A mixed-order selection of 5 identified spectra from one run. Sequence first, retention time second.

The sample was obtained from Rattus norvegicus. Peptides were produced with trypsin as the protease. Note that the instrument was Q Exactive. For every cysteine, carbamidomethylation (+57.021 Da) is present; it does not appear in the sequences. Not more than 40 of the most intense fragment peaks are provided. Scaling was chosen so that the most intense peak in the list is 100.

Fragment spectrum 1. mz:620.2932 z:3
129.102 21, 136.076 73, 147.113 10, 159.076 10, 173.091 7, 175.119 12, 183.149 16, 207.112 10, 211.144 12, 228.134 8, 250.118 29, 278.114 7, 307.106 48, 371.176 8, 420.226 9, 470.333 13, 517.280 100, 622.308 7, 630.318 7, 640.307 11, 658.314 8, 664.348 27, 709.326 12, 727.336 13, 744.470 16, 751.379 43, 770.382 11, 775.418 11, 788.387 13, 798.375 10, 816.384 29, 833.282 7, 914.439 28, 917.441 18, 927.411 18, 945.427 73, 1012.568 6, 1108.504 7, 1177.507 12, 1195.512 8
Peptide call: ETDRGVSAEYSFPLCK [very strong]
Annotation:
129.10 y(1)-H2O
136.08 imm Y
147.11 y(1)
159.08 internal SA
183.15 internal PL-CO
211.14 internal PL
371.18 internal PLC
420.23 y(3)
517.28 y(4)
630.32 a(6)
640.31 b(6)-H2O
658.31 b(6)
664.35 y(5)
727.34 b(7)-H2O
751.38 y(6)
788.39 a(8)
798.38 b(8)-H2O
816.38 b(8)
914.44 y(7)
927.41 b(9)-H2O
945.43 b(9)
1177.51 b(11)-H2O
1195.51 b(11)
Elution time: 87.9 minutes

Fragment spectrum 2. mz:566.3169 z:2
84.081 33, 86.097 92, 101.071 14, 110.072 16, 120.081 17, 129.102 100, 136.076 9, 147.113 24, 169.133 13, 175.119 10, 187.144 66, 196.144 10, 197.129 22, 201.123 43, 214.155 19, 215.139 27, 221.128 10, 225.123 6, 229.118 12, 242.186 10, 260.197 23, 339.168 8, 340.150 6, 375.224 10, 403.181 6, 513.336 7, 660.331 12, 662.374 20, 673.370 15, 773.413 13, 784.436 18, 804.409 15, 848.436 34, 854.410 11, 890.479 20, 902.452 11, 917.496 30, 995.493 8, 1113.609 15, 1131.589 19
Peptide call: TILMCGPLVK [strong]
Annotation:
84.08 imm K-NH3
86.10 imm L/I
129.10 y(1)-H2O
147.11 y(1)
187.14 a(2)
197.13 b(2)-H2O
215.14 b(2)
513.34 y(5)
673.37 y(6)
804.41 y(7)
917.50 y(8)
Elution time: 94.0 minutes

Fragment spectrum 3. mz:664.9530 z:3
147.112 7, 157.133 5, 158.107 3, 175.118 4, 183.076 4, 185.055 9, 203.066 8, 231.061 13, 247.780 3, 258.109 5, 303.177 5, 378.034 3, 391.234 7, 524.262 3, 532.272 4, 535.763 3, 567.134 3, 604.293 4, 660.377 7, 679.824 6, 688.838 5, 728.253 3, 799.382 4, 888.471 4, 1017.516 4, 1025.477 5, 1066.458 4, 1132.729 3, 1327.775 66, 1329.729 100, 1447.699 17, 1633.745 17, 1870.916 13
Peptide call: DDEGEAETEEEVKEQQK [very strong]
Annotation:
147.11 y(1)
203.07 a(2)
231.06 b(2)
258.11 internal GEA
532.27 y(4)
660.38 y(5)
679.82 y(11)-H2O++
688.84 y(11)++
888.47 y(7)
1017.52 y(8)
1447.70 y(12)
1633.75 y(14)
Elution time: 53.0 minutes

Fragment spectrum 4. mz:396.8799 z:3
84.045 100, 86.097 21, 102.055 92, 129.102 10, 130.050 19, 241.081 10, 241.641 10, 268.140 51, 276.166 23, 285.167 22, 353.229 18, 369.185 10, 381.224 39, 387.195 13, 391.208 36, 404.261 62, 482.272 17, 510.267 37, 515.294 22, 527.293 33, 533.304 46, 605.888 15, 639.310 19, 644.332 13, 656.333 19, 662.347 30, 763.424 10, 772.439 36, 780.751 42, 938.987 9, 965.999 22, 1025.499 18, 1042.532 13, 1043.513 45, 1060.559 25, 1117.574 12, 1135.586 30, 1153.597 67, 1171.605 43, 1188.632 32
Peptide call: QRLEEETRK [strong]
Annotation:
84.05 imm E-H2O
86.10 imm L/I
102.06 imm E
129.10 y(1)-H2O
268.14 b(2)-NH3
285.17 b(2)
381.22 b(3)-NH3
387.20 y(6)-H2O++
391.21 parent-NH3+++
404.26 y(3)
510.27 b(4)-NH3
515.29 y(4)-H2O
527.29 b(4)
533.30 y(4)
639.31 b(5)-NH3
644.33 y(5)-H2O
656.33 b(5)
662.35 y(5)
1025.50 b(8)-NH3
1042.53 b(8)
1188.63 parent
Elution time: 32.8 minutes

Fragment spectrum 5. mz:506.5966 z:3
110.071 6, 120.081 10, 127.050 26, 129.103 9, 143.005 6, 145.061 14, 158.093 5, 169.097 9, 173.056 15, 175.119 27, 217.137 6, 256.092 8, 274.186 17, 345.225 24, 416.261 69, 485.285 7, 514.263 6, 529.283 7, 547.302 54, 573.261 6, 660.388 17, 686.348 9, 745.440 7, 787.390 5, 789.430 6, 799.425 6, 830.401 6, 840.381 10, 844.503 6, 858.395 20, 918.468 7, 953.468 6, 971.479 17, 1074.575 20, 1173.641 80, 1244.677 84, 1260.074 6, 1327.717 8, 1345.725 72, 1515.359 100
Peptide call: GDTAVREELMAAVR [very strong]
Annotation:
145.06 a(2)
158.09 y(1)-NH3
173.06 b(2)
175.12 y(1)
256.09 b(3)-H2O
274.19 y(2)
345.23 y(3)
416.26 y(4)
514.26 internal VREE
547.30 y(5)
660.39 y(6)
789.43 y(7)
830.40 a(8)
840.38 b(8)-H2O
858.40 b(8)
918.47 y(8)
953.47 b(9)-H2O
971.48 b(9)
1074.58 y(9)
1173.64 y(10)
1244.68 y(11)
1327.72 y(12)-H2O
1345.73 y(12)
Elution time: 87.1 minutes